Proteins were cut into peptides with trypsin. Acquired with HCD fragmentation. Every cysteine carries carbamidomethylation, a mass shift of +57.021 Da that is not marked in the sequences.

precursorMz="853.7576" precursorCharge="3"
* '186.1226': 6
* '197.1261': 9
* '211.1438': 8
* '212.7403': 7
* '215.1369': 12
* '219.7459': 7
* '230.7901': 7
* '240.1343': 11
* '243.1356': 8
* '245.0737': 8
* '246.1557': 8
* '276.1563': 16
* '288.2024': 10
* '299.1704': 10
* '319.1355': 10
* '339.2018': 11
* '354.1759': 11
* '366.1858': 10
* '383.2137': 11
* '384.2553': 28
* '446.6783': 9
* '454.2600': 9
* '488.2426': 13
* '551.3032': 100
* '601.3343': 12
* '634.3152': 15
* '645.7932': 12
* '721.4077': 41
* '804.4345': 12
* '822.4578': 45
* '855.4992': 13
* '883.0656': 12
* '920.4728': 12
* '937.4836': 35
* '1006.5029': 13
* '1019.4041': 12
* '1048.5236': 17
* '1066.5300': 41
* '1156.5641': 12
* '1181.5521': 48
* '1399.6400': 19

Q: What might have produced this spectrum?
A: {"SSKGQIIGNFQAFDEDTGLPAHAR": "99%"}

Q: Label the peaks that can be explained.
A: KG internal = 186.1226; LP internal = 211.1438; y2 = 246.1557; y5^2 = 276.1563; GQI internal = 299.1704; GLPA internal = 339.2018; y3-NH3 = 366.1858; y3 = 383.2137; b5 = 488.2426; y5 = 551.3032; b6 = 601.3343; y7 = 721.4077; y8-H2O = 804.4345; y8 = 822.4578; y9 = 937.4836; y10-H2O = 1048.5236; y10 = 1066.5300; y11 = 1181.5521; y13 = 1399.6400